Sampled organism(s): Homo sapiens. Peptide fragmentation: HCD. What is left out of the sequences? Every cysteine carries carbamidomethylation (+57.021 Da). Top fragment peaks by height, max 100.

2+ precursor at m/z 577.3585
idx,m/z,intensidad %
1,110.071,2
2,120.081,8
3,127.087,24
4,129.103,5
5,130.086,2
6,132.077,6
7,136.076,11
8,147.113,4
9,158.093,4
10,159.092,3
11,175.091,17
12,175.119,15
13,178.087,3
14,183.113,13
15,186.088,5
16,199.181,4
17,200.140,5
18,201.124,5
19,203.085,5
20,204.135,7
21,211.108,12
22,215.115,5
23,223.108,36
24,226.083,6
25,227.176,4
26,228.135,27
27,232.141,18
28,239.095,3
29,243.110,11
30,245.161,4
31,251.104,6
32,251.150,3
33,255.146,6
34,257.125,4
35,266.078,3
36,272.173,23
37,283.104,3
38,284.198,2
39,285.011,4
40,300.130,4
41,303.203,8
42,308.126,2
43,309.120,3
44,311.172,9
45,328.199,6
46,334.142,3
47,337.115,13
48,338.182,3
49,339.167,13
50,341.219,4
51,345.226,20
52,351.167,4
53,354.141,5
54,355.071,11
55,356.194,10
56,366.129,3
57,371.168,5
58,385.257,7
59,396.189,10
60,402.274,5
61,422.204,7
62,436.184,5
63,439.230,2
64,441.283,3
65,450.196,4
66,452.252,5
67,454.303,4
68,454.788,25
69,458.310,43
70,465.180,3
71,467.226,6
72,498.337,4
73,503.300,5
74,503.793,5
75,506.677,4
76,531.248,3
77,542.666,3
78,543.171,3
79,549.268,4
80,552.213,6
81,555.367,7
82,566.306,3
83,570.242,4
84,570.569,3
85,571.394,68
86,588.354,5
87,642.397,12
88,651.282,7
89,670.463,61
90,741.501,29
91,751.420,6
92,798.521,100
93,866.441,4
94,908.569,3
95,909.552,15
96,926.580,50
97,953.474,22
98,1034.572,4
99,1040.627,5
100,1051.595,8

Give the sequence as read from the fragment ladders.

Precursor neutral mass is 1152.702 Da (m/z 577.3585, charge state 2+).

Reading the y ions from the C-terminus, with water plus a proton (19.018) as the start:
y1 175.119: +156.101 = R
y2 232.141: +57.022 = G
y3 345.226: +113.085 = L/I
y4 458.310: +113.084 = L/I
y5 571.394: +113.084 = L/I
y6 670.463: +99.069 = V
y7 741.501: +71.038 = A
y8 798.521: +57.020 = G
y9 926.580: +128.059 = Q
y10 1040.627: +114.047 = N
Mass difference, last y ion to MH+: 113.08 = L/I

Beginning at a proton (1.007), read the b ions from the N-terminus:
b2 228.135: +227.128 = perhaps A + R, or L/I + N, or Q + V (order unknown)
b3 356.194: +128.059 = Q

Peptide matched to the spectrum: LNQGAVILLGR, computed mass 1152.698 Da. Caveat: nothing in these steps tells L from I.

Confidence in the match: 99%
Interpreted peaks:
- 175.12: y1
- 232.14: y2
- 345.23: y3
- 458.31: y4
- 571.39: y5
- 670.46: y6
- 741.50: y7
- 798.52: y8
- 926.58: y9
- 1040.63: y10
- 228.14: b2
- 356.19: b3
- 158.09: y1-NH3
- 215.12: y2-NH3
- 441.28: y4-NH3
- 909.55: y9-NH3
- 211.11: b2-NH3
- 338.18: b3-H2O
- 339.17: b3-NH3
- 396.19: b4-NH3
- 467.23: b5-NH3
- 200.14: a2
- 328.20: a3
- 186.09: internal QG
- 199.18: internal IL-CO
- 227.18: internal IL
- 243.11: internal NQ
- 257.13: internal QGA
- 284.20: internal AVI
- 300.13: internal NQG
- 341.22: internal GAVI
- 371.17: internal NQGA